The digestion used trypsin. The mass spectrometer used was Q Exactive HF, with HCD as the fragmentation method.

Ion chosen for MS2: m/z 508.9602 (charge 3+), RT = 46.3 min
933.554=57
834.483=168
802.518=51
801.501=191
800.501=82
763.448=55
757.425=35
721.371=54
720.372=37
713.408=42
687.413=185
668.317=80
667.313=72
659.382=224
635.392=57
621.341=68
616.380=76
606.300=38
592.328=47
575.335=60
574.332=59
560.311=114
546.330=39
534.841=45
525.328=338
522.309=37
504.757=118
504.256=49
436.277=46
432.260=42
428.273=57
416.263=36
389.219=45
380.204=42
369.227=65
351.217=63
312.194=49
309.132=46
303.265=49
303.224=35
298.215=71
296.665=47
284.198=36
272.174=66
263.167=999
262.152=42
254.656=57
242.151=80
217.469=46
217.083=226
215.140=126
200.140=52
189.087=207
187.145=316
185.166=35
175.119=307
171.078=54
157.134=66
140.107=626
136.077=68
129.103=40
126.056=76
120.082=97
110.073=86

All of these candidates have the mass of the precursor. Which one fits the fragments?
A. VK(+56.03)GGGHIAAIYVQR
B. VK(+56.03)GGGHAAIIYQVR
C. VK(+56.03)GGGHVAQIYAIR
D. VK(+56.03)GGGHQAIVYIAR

C. The number of matched b and y ions is 7 for A, 7 for B, 11 for C and 9 for D.

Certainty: 90%
Peak annotations: 175.119 [y1+], 522.309 [y4+], 635.392 [y5+], 763.448 [y6+], 834.483 [y7+], 933.554 [y8+], 621.341 [y12++], 713.408 [y13++], 284.198 [b2+], 592.328 [b6+], 296.665 [b6++], 110.073 [immonium H], 136.077 [immonium Y]